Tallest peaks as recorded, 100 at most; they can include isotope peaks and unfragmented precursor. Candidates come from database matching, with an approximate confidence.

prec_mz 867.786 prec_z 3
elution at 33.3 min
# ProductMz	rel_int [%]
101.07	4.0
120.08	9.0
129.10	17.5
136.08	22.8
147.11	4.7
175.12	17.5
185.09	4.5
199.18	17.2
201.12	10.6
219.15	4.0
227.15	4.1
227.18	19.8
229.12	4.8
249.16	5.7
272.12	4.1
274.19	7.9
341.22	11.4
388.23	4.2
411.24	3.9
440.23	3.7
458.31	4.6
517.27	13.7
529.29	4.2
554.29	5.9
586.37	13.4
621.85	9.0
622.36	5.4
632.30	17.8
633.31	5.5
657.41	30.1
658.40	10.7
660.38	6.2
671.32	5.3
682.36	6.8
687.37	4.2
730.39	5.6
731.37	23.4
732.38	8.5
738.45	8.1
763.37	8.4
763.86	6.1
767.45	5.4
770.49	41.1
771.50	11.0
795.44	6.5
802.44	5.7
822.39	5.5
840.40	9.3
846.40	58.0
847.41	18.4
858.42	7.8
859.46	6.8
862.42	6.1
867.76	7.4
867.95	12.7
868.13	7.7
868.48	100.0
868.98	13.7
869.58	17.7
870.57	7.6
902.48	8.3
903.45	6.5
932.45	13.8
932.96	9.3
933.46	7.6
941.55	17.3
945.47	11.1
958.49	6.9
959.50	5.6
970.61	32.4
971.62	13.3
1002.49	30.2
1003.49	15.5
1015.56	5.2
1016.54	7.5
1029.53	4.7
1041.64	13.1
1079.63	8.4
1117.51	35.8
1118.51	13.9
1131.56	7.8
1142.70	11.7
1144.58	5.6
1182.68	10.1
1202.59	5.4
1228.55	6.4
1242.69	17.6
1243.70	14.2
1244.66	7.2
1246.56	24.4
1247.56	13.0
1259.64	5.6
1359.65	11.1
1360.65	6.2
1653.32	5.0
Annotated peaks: [(175.12, "y1"), (274.19, "y2"), (388.23, "y3"), (517.27, "y4"), (632.30, "y5"), (731.37, "y6"), (846.40, "y7"), (945.47, "y8"), (1002.49, "y9"), (1117.51, "y10"), (1246.56, "y11"), (1359.65, "y12"), (932.45, "y16^2+"), (227.18, "b2"), (341.22, "b3"), (738.45, "b7"), (1079.63, "b10"), (1242.69, "b11"), (621.85, "b11^2+"), (1228.55, "y11-18"), (671.32, "y12-18^2+"), (199.18, "a2"), (272.12, "int DGV"), (411.24, "int NPAK"), (120.08, "immonium F"), (136.08, "immonium Y"), (622.36, "b11^2+ isotope"), (732.38, "y6 isotope"), (847.41, "y7 isotope"), (932.96, "y16^2+ isotope"), (933.46, "y16^2+ 2nd isotope"), (1003.49, "y9 isotope"), (1118.51, "y10 isotope"), (1247.56, "y11 isotope"), (1360.65, "y12 isotope")]
Peptide call: ILNPAKTPPFYIEDGVDVDENVR
Probability correct: 0.99
Other candidates: none
Modified residues: none
Formula: C117H181N29O38
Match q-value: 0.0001
Measured neutral mass: 2600.336 Da
Residues the ladder does not order: P4-T7, P8-F10
Probably co-isolated: EVATKTNDVAGDGTTTATVLAQAIVR, 3+, precursor 868.13. Ions: b2 229.12, y4 458.31, y5 586.37, y6 657.41, y7 770.49, b9 958.49, y9 970.61, b10 1029.53, y11 1142.70

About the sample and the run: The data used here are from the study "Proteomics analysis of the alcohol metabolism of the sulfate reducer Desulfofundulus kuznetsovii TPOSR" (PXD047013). The sample under study is from Desulfofundulus sp. TPOSR. Recorded for this sample: strain: TPOSR (DSM 110707); genome: GCF_011393055.1; material: cells; treatment: lactate (20 mM) as electron donor; time: mid-exponential phase. Enzyme: trypsin. The fragmentation method was HCD, and the measurements were made on Orbitrap Exploris 480.